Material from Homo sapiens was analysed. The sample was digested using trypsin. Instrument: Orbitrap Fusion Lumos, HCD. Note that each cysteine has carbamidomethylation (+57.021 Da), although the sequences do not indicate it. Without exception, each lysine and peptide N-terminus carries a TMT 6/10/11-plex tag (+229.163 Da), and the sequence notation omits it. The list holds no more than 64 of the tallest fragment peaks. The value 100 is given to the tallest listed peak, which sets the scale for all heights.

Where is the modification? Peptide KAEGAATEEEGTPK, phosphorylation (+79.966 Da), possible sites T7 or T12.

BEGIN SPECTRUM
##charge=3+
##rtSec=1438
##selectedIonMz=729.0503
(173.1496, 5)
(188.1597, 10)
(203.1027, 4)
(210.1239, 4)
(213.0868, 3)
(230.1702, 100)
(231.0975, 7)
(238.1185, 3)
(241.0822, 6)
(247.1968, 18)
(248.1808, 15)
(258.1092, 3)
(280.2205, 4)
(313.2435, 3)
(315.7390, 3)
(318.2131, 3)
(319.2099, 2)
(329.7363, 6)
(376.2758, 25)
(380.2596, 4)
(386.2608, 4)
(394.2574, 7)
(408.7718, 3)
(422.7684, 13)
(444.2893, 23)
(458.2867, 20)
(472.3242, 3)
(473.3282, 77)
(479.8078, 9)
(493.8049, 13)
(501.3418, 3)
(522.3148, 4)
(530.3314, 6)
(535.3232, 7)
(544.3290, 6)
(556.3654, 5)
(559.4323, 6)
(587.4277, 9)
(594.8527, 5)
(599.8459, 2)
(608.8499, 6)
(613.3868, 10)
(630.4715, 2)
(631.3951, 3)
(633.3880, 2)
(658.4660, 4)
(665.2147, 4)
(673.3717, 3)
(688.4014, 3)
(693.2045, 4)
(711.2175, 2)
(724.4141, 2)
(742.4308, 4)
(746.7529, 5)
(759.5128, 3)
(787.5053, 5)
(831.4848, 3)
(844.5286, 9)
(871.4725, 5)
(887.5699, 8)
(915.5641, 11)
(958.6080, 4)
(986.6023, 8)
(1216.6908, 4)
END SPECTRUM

T12 carries the modification: KAEGAATEEEGT(+79.97)PK. Ion(s) b7²⁺ at 544.3290, b8²⁺ at 608.8499 and b8 at 1216.6908: match for T12, no match for T7.

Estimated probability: 99%
Fragment matches: 230.1702 is tag ion, 473.3282 is y2, 376.2758 is y1, 458.2867 is b5²⁺, 422.7684 is b4²⁺, 493.8049 is b6²⁺, 915.5641 is b5, 613.3868 is y4-H3PO4, 844.5286 is b4, 587.4277 is b1, 986.6023 is b6, 887.5699 is a5, 535.3232 is b7-H2O²⁺, 231.0975 is internal-TE, 394.2574 is b3²⁺, 608.8499 is b8²⁺, 329.7363 is b2²⁺, 544.3290 is b7²⁺, 559.4323 is a1, 787.5053 is b3, 556.3654 is y3-H3PO4, 871.4725 is y6-H3PO4, 1216.6908 is b8, 742.4308 is y5-H3PO4, 203.1027 is internal-TE-CO, 958.6080 is a6, 658.4660 is b2, 673.3717 is b9²⁺, 759.5128 is a3, 258.1092 is internal-AEG, 213.0868 is internal-TE-H2O, 599.8459 is b8-H2O²⁺, 630.4715 is a2